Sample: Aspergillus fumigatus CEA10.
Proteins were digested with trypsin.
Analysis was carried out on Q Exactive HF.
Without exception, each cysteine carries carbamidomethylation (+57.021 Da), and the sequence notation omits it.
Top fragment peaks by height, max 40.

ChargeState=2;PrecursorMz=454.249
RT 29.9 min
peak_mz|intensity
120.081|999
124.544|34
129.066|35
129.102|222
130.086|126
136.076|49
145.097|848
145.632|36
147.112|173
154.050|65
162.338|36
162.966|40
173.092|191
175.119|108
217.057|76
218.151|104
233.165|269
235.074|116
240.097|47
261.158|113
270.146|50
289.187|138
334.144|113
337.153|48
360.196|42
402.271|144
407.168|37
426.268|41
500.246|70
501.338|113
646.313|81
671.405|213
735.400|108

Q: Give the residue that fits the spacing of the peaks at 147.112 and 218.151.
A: gap=71.039; residue=alanine (A); residue mass=71.037

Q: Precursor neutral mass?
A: 906.483 Da. Working: subtract the proton mass 1.00728 from the m/z, then multiply by 2.

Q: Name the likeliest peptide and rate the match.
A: TASM[+15.9949]VLAAK, near certain, 99%

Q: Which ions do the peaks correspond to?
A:
147.112	y1
218.151	y2
289.187	y3
402.271	y4
501.338	y5
735.400	y7
173.092	b2
129.102	y1-H2O
130.086	y1-NH3
671.405	y7-CH4SO
145.097	a2
334.144	internal SM[+15.9949]V
360.196	internal M[+15.9949]VL